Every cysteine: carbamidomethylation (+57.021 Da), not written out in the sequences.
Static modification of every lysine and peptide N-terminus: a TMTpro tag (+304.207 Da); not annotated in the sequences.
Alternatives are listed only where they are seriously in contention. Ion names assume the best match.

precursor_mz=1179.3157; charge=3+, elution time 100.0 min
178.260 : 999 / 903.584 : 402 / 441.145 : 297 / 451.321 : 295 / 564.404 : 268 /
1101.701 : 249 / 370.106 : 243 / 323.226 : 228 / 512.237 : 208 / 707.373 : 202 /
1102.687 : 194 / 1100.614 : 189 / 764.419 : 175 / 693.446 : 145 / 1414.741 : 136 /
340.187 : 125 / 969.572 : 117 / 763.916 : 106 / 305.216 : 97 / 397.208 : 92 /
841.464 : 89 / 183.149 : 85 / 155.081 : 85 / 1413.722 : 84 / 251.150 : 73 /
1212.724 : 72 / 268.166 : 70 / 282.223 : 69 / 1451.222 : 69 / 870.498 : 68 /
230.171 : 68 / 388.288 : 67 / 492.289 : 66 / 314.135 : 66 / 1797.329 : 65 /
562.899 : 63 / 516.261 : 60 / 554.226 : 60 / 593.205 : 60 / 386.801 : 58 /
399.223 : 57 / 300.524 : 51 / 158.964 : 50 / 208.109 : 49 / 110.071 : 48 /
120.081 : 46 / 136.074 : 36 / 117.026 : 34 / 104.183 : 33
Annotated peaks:
  110.071 H immonium
  268.166 int(LPG)
  305.216 whole tag
  314.135 int(PTD)
  340.187 int(PLE)
  397.208 int(PGLE)
  451.321 y1
  512.237 int(PGLED)
  564.404 y2
  693.446 y3
  707.373 b10++
  763.916 b11++
  764.419 b11++ isotope
  870.498 b5
  903.584 y5
  969.572 b6
  1100.614 b7
  1212.724 y8-NH3
  1413.722 b10
Proposed sequence: IHISDVMPTDLPGLEDLGVQPTPLELK
Match confidence: 90%
Calculated monoisotopic mass: 3534.9505 Da; Cleavages seen: 9 of 26; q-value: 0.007; From protein: NADH dehydrogenase [ubiquinone] 1 alpha subcomplex subunit 9, mitochondrial (Ndufa9, Q9DC69); Position in protein: 322-348; Organism: Mus musculus

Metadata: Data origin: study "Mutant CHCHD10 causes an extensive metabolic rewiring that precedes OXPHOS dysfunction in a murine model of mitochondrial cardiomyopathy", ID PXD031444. Derived from Mus musculus. The sample: material: heart. The sample was digested using trypsin. Instrument: Orbitrap Fusion Lumos, HCD.